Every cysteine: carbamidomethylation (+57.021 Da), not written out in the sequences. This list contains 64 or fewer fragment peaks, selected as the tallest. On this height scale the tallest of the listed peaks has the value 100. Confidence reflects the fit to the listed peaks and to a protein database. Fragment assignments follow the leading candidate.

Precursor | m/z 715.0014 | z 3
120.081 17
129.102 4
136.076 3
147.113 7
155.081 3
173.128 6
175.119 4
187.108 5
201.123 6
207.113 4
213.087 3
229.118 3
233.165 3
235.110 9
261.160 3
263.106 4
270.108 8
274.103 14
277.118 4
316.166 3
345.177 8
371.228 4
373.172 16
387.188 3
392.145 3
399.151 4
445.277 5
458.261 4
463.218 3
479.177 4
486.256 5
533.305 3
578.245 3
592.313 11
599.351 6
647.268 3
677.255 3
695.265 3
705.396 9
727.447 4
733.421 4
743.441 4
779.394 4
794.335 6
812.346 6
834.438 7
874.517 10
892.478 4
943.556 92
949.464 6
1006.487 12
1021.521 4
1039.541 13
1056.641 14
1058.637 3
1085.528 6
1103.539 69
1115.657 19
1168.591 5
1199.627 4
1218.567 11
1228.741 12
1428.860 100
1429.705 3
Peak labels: 147.113 -> y1, 445.277 -> y4, 592.313 -> y5, 705.396 -> y6, 834.438 -> y7, 949.464 -> y8, 1006.487 -> y9, 1103.539 -> y10, 1218.567 -> y11, 187.108 -> b2, 463.218 -> b4, 578.245 -> b5, 812.346 -> b7, 129.102 -> y1-H2O, 1039.541 -> y10-CH4SO, 1085.528 -> y10-H2O, 316.166 -> b3-H2O, 647.268 -> b6-H2O, 794.335 -> b7-H2O, 270.108 -> int. DPG, 392.145 -> int. FED, 399.151 -> int. PGDE, 479.177 -> int. SFED, 120.081 -> F immonium
Assignment: VSFEDSFIDPGDEIM(+15.99)AQVK
Probability: 0.99
Modified residues: oxidation on M15; Molecular formula: C94H143N21O34S; Monoisotopic mass: 2141.9827 Da; From protein: Nucleolin isoform X1 (LOC107804749, A0A1S4B5E0); Residues: 367-385; Observed mass: 2141.982 Da; Order taken from the database: V1-S2, F3-E4, S6-F7, A16-V18

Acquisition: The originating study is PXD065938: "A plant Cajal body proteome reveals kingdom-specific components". In terms of species, the sample is from Nicotiana benthamiana. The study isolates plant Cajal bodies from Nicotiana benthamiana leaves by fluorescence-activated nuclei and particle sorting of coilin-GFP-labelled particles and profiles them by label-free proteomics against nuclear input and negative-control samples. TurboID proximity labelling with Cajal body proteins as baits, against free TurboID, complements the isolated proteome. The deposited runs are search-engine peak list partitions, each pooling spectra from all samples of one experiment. Sample conditions: material: leaf nuclear fractions and isolated Cajal bodies; extract: fluorescence-activated sorted nuclei and particles, crosslink reversed; method: label-free, Orbitrap Exploris 480, top20 HCD; pooled peak list. The protein sample was treated with trypsin for digestion. Fragment peaks have been charge-reduced to 1+ wherever their charge could be determined.